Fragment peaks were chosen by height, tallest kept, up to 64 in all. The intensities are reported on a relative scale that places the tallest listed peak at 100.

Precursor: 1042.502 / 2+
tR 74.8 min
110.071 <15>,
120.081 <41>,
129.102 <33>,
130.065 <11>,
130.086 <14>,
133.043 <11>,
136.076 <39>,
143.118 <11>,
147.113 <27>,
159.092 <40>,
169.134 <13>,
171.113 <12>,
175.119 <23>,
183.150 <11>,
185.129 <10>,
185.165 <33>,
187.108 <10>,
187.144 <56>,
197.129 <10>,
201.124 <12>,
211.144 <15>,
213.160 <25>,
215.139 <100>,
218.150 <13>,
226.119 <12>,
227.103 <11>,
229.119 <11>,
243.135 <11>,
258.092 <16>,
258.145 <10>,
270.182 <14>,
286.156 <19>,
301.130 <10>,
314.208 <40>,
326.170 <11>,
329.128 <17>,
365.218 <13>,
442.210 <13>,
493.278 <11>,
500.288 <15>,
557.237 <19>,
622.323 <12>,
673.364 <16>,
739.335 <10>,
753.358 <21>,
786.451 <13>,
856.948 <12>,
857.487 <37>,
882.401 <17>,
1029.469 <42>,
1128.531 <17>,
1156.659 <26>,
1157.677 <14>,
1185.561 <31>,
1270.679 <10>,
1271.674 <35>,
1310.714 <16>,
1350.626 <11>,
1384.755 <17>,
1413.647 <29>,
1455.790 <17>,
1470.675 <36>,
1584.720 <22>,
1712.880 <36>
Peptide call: TIVWNGPMGVFEMEQFAK, probability 0.99
Modified residues: none
Formula: C96H142N22O26S2
Calculated mass: 2082.9907 Da
Matched intensity: 55%
Backbone bonds with an ion: 15 of 17
Order taken from the database: T1-I2, P7-M8
Ions assigned: y1 = 147.11; y2 = 218.15; y3 = 365.22; y4 = 493.28; y5 = 622.32; y6 = 753.36; y7 = 882.40; y8 = 1029.47; y9 = 1128.53; y10 = 1185.56; y12 = 1413.65; y13 = 1470.68; y14 = 1584.72; b2 = 215.14; b3 = 314.21; b4 = 500.29; y1-H2O = 129.10; y1-NH3 = 130.09; y2-NH3 = 201.12; b2-H2O = 197.13; a2 = 187.14; IV-CO internal = 185.17; IV internal = 213.16; VW internal = 286.16; WN internal = 301.13; F immonium = 120.08; W immonium = 159.09

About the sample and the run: Peptides were produced with trypsin as the protease. Mass spectrometer Orbitrap Exploris 480, fragmentation HCD.